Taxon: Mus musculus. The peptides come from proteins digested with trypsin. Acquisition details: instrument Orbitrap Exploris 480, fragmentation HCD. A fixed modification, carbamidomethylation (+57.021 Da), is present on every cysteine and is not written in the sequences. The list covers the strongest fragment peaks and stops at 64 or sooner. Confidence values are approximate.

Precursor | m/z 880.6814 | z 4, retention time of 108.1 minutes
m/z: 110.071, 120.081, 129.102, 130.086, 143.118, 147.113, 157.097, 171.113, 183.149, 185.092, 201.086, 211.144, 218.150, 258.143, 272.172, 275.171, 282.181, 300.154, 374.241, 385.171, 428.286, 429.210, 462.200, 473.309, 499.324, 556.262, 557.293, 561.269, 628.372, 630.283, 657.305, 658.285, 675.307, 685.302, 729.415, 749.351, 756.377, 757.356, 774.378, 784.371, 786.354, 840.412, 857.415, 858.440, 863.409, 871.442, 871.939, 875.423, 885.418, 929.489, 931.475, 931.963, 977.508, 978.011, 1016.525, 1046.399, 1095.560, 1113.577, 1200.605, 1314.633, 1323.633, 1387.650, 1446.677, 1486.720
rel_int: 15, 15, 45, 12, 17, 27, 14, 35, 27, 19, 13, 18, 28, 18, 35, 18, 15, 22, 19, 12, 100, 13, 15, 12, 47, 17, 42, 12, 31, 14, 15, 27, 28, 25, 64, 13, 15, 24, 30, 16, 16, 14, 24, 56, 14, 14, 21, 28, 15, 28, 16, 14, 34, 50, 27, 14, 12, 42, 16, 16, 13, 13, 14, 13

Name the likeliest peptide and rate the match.
VAEFNNVTPLSEEEVTSVKDMSPSAETEAPLAK [0.99]

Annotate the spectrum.
120.08 -> imm F, 129.10 -> y1-H2O, 130.09 -> y1-NH3, 143.12 -> a2, 147.11 -> y1, 157.10 -> internal SP-CO, 171.11 -> b2, 183.15 -> internal PL-CO, 185.09 -> internal SP, 201.09 -> internal AE, 211.14 -> internal PL, 218.15 -> y2, 282.18 -> internal APL, 300.15 -> b3, 385.17 -> internal PSAE, 428.29 -> y4, 429.21 -> b4-H2O, 462.20 -> internal AEFN, 499.32 -> y5, 556.26 -> internal PLSEE, 557.29 -> y11^2+, 561.27 -> b5, 628.37 -> y6, 657.31 -> b6-H2O, 658.29 -> b6-NH3, 675.31 -> b6, 685.30 -> internal PLSEEE, 729.42 -> y7, 757.36 -> b7-NH3, 774.38 -> b7, 857.42 -> b8-H2O, 871.94 -> y17-H2O^2+, 875.42 -> b8, 929.49 -> y9, 931.48 -> y18^2+, 1016.53 -> y10, 1095.56 -> y11-H2O, 1113.58 -> y11, 1200.61 -> y12, 1314.63 -> y13-NH3, 1387.65 -> b26-NH3^2+, 1446.68 -> y14

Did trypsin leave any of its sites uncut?
n = 1; after K19.

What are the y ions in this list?
y1, y2, y4, y5, y6, y7, y9, y10, y11, y12, y14 and y18.

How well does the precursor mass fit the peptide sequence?
The calculated value is m/z 880.6816, and the resulting error is -0.3 ppm.